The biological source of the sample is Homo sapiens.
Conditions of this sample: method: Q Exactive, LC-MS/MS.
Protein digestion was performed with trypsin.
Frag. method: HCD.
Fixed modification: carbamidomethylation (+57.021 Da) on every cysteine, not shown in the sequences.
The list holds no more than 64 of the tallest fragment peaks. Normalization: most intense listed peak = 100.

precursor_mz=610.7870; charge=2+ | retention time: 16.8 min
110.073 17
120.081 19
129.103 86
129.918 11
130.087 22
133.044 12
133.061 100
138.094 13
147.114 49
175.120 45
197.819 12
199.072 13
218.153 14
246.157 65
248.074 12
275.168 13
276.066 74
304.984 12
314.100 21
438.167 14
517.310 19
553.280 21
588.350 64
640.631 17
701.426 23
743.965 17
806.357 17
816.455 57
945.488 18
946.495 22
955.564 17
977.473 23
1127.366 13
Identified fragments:
- 147.114: y1
- 218.153: y2
- 275.168: y3
- 517.310: y5
- 588.350: y6
- 701.426: y7
- 816.455: y8
- 945.488: y9
- 553.280: y10++
- 276.066: b2
- 129.103: y1-H2O
- 130.087: y1-NH3
- 248.074: a2
- 133.044: imm. C(cam)
- 946.495: y9 13C
Best candidate: DCQ[Deamidated]DIANKGAK
P(correct): 99%
Other candidates: -
Modifications: deamidation on Q3
Elemental formula: C48H81N15O20S
Error: +7.5 ppm
Bond coverage: 9 of 10
Source protein: Fibrinogen gamma chain (FGG, P02679)
Order taken from the database: N7-K8